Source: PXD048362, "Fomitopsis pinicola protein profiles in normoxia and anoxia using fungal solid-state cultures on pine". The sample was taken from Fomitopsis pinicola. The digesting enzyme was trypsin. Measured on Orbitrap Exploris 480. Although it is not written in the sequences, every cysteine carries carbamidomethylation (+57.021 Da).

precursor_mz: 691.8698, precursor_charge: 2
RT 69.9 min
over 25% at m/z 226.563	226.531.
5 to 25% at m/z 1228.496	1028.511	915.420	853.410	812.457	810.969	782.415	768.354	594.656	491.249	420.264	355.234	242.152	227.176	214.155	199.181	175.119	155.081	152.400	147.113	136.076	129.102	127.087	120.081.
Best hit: ILQIFNYTDQK 0.99
Theoretical neutral mass: 1381.7242 Da; Intensity explained: 38%; Cleavages seen: 6 of 10; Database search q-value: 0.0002; Protein: Dipeptidyl peptidase 3 (FOMPIDRAFT_1021141, S8ELQ5); Protein positions: 515-525; Neutral mass: 1381.725 Da; Order not shown by the fragments: N6-Y7, T8-Q10
Annotation: immonium F at 120.081; y1-H2O at 129.102; immonium Y at 136.076; y1 at 147.113; a2 at 199.181; b2 at 227.176; b3 at 355.234; y4 at 491.249; y6 at 768.354; y7 at 915.420; y8 at 1028.511